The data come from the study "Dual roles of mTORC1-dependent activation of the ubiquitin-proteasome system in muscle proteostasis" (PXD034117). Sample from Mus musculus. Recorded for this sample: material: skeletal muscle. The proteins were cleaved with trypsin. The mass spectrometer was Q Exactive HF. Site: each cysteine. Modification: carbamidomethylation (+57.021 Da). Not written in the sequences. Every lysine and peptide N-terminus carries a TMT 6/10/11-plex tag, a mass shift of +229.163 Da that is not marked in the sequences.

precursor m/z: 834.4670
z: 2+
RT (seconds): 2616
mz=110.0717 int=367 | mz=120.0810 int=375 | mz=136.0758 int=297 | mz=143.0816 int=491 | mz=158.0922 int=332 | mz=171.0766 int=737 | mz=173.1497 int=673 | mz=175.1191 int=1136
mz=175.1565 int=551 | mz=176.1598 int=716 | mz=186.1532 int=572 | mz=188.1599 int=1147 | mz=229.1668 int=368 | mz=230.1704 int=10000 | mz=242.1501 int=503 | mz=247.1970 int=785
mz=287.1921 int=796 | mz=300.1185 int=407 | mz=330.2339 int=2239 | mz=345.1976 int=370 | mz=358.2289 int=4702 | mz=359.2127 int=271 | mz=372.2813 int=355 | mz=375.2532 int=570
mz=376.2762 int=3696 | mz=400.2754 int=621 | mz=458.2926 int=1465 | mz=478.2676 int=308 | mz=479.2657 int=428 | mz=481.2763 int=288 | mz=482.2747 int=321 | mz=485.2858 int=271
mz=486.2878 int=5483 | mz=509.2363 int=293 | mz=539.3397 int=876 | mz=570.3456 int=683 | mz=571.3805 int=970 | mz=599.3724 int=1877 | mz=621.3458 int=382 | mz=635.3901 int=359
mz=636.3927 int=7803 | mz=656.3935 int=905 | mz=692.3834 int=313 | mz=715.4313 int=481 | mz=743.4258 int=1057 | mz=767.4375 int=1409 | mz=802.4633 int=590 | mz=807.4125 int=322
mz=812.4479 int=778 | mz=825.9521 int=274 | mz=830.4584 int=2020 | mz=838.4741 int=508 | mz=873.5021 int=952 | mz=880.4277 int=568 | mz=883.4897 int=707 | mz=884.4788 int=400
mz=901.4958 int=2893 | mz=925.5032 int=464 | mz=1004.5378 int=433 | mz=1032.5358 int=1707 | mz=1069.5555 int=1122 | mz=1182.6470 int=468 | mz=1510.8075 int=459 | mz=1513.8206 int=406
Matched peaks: y1 (376.2762), y2 (539.3397), y3 (636.3927), y4 (767.4375), y5 (838.4741), y6 (925.5032), y8 (1069.5555), y9 (1182.6470), b1 (358.2289), b2 (486.2878), b3 (599.3724), b4 (656.3935), b5 (743.4258), b6 (830.4584), b7 (901.4958), b8 (1032.5358), b6-H2O (812.4479), b7-H2O (883.4897), a1 (330.2339), a2 (458.2926), a3 (571.3805), a5 (715.4313), a6 (802.4633), a7 (873.5021), a8 (1004.5378), prec-NH3++ (825.9521), int QI (242.1501), imm Y (136.0758), tag ion (230.1704)
Top hit: QQIGSSAMPYK
P(correct): 99%
Formula: C68[13C]8H124N16[15N]2O21S
Error: +4.6 ppm
Explained intensity: 76%
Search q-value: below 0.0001
From protein: Adenylosuccinate lyase (Adsl, P54822)
Residues: 285-295
Taxon: Mus musculus
Neutral mass: 1666.919 Da